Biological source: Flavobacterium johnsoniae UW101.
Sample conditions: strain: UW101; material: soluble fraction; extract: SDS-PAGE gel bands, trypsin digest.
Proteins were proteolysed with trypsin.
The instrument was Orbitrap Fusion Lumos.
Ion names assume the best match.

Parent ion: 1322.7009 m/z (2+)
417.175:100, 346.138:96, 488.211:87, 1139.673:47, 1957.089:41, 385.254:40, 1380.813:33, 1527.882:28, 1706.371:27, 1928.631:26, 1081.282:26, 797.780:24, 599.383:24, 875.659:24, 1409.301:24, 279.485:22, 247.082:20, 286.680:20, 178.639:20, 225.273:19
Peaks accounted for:
y3 +PIR: 385.25
y5 +TL: 599.38
y10: 1139.67
y12 +QI: 1380.81
y13 +F: 1527.88
y17: 1957.09
b3 +(+26)-DFG: 346.14
b4 +A: 417.18
b5 +A: 488.21
Possible peptides:
1. (+26)-DFGAALSPFNAFQIIQGLETLPIR 40%